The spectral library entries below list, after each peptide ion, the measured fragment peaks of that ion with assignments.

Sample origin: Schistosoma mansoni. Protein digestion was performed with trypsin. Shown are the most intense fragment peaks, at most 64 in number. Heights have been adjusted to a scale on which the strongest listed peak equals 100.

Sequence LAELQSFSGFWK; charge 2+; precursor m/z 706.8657
(101.071 14) (imm. Q)
(102.055 20) (imm. E)
(110.072 27)
(120.081 36) (imm. F)
(129.103 28) (y1-H2O)
(130.086 13) (y1-NH3)
(131.118 4)
(136.076 17)
(147.113 17) (y1)
(155.082 3)
(157.134 65) (a2)
(159.092 22) (imm. W)
(173.092 4) (int AE-CO)
(175.119 8)
(183.113 3)
(185.129 97) (b2)
(197.129 17)
(198.178 11)
(198.189 3)
(201.087 17) (int AE)
(201.124 4)
(215.139 18) (int EL-CO)
(216.098 4) (int QS)
(225.124 11) (int EL-H2O)
(235.108 3) (int SF)
(242.150 14) (int LQ)
(243.134 6) (int EL)
(245.077 3)
(257.124 3)
(286.177 5) (a3)
(292.129 4) (int FSG)
(314.171 72) (b3)
(316.167 4) (y2-NH3)
(333.193 41) (y2)
(346.140 3)
(353.183 5) (int ELQ-H2O)
(361.152 5)
(371.193 4) (int ELQ)
(397.114 5)
(397.149 7)
(399.262 3) (a4)
(427.257 3) (b4)
(442.231 3) (int AELQ)
(472.183 7)
(480.262 11) (y3)
(490.195 3)
(498.236 5)
(508.221 5)
(526.231 3)
(537.281 27) (y4)
(624.314 43) (y5)
(636.279 3)
(656.375 12)
(692.338 4)
(712.314 3)
(771.381 35) (y6)
(780.584 4)
(858.417 100) (y7)
(968.459 8) (y8-H2O)
(969.447 64) (y8-NH3)
(986.476 28) (y8)
(1099.557 38) (y9)
(1228.605 16) (y10)
(1299.631 9) (y11)
Estimated probability: 99%

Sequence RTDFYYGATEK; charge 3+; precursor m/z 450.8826
(101.071 2)
(102.055 3) (imm. E)
(110.072 7)
(112.087 2) (imm. R-NH3)
(116.071 2)
(119.050 6)
(120.081 12) (imm. F)
(129.102 15) (y1-H2O)
(130.086 6) (y1-NH3)
(136.076 100) (imm. Y)
(143.118 4)
(147.113 11) (y1)
(158.092 4)
(175.119 34)
(185.092 1)
(197.129 1)
(200.139 2)
(201.124 2)
(212.103 4) (int GAT-H2O)
(213.087 3)
(221.092 3) (int YG)
(228.134 2)
(230.114 3) (int GAT)
(240.134 2)
(246.181 2)
(249.160 11)
(258.145 5) (y2-H2O)
(276.155 3) (y2)
(292.130 2) (int YGA)
(301.197 1)
(312.156 1)
(321.156 7)
(341.146 3)
(356.155 1) (b3-NH3)
(373.183 39) (b3)
(377.203 6) (y3)
(402.271 3)
(416.229 7)
(433.257 1)
(434.240 7)
(448.239 2) (y4)
(487.249 1) (y5-H2O)
(492.255 4) (a4)
(501.339 2)
(505.262 24) (y5)
(511.334 1)
(520.252 37) (b4)
(538.297 1)
(553.302 5)
(572.375 3)
(650.317 1) (y6-H2O)
(655.320 20) (a5)
(668.325 14) (y6)
(669.378 1)
(671.445 1)
(683.315 27) (b5)
Estimated probability: 99%

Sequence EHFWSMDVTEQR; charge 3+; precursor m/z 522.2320
(110.070 12) (imm. H)
(120.081 10) (imm. F)
(129.066 2)
(129.102 11)
(130.065 21)
(136.076 10)
(159.092 4) (imm. W)
(175.119 23) (y1)
(185.092 3)
(187.108 11)
(198.689 6)
(198.699 4)
(199.180 12)
(201.124 4) (int VT)
(203.103 4) (int TE-CO)
(219.080 3) (int SM)
(221.104 6)
(226.119 2)
(231.098 4) (int TE)
(247.076 3) (int MD)
(249.098 22) (b2-H2O)
(267.109 33) (b2)
(268.140 2)
(269.125 3)
(274.140 2)
(285.135 4) (int HF)
(285.156 4)
(286.151 11) (y2-NH3)
(288.203 3)
(301.060 3)
(303.177 46) (y2)
(315.177 6)
(334.155 6) (int FW)
(396.167 13) (b3-H2O)
(400.453 3)
(414.178 50) (b3)
(414.208 6) (y3-H2O)
(421.188 3) (int FWS)
(432.221 26) (y3)
(515.261 2) (y4-H2O)
(533.268 100) (y4)
(540.223 4)
(587.353 8)
(599.118 3)
(600.258 4) (b4)
(629.373 3)
(632.337 28) (y5)
(669.277 22) (b5-H2O)
(687.290 19) (b5)
(729.354 3) (y6-H2O)
(747.364 43) (y6)
(816.422 3)
(817.422 18)
(818.332 3) (b6)
(859.459 6)
(878.398 3) (y7)
(915.348 8) (b7-H2O)
(930.510 6)
(933.351 18) (b7)
(1192.114 2)
(1297.326 2)
(1380.799 2)
(1601.810 10)
(1602.040 4)
Estimated probability: 99%

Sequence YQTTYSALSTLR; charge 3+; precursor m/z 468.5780
(101.071 9) (imm. Q)
(102.055 3)
(107.049 4)
(110.072 17)
(112.087 3) (imm. R-NH3)
(119.049 3)
(120.081 27)
(126.055 3)
(129.102 17)
(130.086 8)
(136.076 72) (imm. Y)
(143.118 8)
(147.113 6)
(157.134 5)
(158.092 6) (y1-NH3)
(171.113 4)
(173.129 3)
(175.119 31) (y1)
(181.097 7)
(185.092 6)
(185.165 24)
(187.144 20) (int TL-CO)
(189.087 7) (int ST)
(199.350 6)
(212.103 3)
(215.139 4) (int TL)
(219.149 3)
(231.134 4)
(237.124 3)
(271.177 8) (y2-NH3)
(275.103 4) (b2-NH3)
(284.161 4)
(288.203 11) (y2)
(292.129 17) (b2)
(298.140 3)
(304.130 3)
(375.166 3) (b3-H2O)
(389.251 13) (y3)
(394.519 3)
(394.562 5)
(394.598 6)
(394.624 4)
(440.262 4)
(458.271 3) (y4-H2O)
(476.217 5) (b4-H2O)
(476.283 100) (y4)
(485.346 4)
(571.357 3) (y5-H2O)
(589.367 46) (y5)
(609.335 11)
(609.385 3)
(610.386 8)
(660.404 15) (y6)
(721.424 9)
(722.472 4)
(723.471 14)
(724.363 42)
(747.435 11) (y7)
(755.922 3)
(823.432 9)
(1229.703 3)
(1262.010 4)
(1286.741 3)
(1316.240 4)
Estimated probability: 99%